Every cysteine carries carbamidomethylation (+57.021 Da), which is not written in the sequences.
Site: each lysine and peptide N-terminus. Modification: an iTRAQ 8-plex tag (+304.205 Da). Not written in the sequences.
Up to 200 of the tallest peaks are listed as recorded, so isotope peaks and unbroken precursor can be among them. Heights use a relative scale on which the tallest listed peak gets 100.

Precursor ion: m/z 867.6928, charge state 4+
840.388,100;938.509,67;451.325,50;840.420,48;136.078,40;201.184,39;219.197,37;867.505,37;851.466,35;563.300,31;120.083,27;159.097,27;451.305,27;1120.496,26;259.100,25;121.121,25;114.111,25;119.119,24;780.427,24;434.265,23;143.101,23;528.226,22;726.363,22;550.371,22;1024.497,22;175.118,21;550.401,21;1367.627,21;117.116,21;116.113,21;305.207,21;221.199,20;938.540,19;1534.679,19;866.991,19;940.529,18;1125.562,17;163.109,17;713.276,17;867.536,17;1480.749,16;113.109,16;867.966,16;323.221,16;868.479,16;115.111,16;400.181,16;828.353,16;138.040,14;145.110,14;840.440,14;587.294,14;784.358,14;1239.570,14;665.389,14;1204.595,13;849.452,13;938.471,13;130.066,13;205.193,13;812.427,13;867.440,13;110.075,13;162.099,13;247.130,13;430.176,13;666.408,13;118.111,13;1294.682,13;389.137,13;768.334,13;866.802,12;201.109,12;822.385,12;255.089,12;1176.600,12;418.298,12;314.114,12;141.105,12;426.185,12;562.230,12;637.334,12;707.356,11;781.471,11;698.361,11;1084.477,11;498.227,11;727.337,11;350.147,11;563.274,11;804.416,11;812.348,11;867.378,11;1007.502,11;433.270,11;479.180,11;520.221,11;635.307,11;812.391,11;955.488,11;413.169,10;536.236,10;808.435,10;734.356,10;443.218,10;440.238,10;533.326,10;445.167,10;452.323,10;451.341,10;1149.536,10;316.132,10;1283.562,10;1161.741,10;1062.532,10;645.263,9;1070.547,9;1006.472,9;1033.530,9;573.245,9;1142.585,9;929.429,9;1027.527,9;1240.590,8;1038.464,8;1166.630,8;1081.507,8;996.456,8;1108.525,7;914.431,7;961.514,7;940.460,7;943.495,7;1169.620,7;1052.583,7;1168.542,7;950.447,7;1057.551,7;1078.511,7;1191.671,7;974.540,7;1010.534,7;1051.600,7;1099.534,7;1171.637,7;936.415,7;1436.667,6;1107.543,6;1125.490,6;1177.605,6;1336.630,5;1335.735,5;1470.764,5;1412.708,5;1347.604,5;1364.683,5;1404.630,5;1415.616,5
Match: EEYNPSTNQSDVVGYWENISADDVK, 99%
Modifications: only the fixed ones; Error: +22.9 ppm; Bond coverage: 14 of 24; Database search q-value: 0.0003
Marked peaks:
b4: 840.388
y6: 938.509
y1: 451.325
imm Y: 136.078
y5: 851.466
b2: 563.300
tag reporter: 121.121
tag reporter: 114.111
tag reporter: 119.119
y4: 780.427
b3: 726.363
b6: 1024.497
b9: 1367.627
tag reporter: 117.116
tag reporter: 116.113
y10: 1480.749
tag reporter: 113.109
tag reporter: 115.111
int NPST: 400.181
b8: 1239.570
tag reporter: 118.111
y9: 1294.682
b4-H2O: 822.385
a3: 698.361
y15^2: 1007.502
int NQSD: 445.167
b6-H2O: 1006.472
b7-NH3: 1108.525
y7: 1051.600
b10-H2O: 1436.667

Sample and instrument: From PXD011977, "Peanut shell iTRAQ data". The sample originates from Arachis hypogaea. Sample details: run type: fraction series; material: shell; extract: high-pH reversed-phase peptide fraction; itraq channels: mixed treatment conditions. The enzyme used for digestion was trypsin. These spectra were measured on TripleTOF 5600.